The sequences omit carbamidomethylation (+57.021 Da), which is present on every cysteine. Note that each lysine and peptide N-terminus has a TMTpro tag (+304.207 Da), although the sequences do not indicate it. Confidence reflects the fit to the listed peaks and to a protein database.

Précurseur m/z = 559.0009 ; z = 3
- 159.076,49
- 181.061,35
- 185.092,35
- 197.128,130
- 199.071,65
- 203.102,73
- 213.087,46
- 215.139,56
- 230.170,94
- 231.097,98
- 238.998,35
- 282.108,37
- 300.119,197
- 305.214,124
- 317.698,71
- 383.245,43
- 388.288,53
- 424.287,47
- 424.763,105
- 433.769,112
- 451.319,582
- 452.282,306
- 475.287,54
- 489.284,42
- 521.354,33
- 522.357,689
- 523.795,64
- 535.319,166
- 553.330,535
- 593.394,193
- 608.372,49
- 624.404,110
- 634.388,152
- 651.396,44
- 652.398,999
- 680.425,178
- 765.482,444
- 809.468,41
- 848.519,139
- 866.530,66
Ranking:
1. FTVLTESAAK (0.99)
Modifications: only the fixed ones
Elemental formula: C64[13C]14H129N13[15N]4O22
Precursor mass error: -2.4 ppm
Matched intensity: 82%
Cleavages seen: 9 of 9
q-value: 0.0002
Protein: Neurofilament light polypeptide (Nefl, P19527)
Position in protein: 285-294
Order not shown by the fragments: none
Peaks accounted for: y1 451.319, y2 522.357, y3 593.394, y4 680.425, y5 809.468, b1 452.282, b2 553.330, b3 652.398, b4 765.482, b5 866.530, b2-H2O 535.319, b3-H2O 634.388, b5-H2O 848.519, a1 424.287, a3 624.404, int SA 159.076, int LT-H2O 197.128, int TE-CO 203.102, int TE-H2O 213.087, int LT 215.139, int TE 231.097, intact tag 305.214

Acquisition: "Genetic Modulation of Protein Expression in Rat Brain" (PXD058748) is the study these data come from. Derived from Rattus norvegicus. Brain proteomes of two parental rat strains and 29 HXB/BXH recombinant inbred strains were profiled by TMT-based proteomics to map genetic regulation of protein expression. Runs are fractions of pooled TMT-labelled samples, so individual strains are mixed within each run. The protease here was trypsin. Spectra were recorded on Orbitrap Fusion using HCD fragmentation.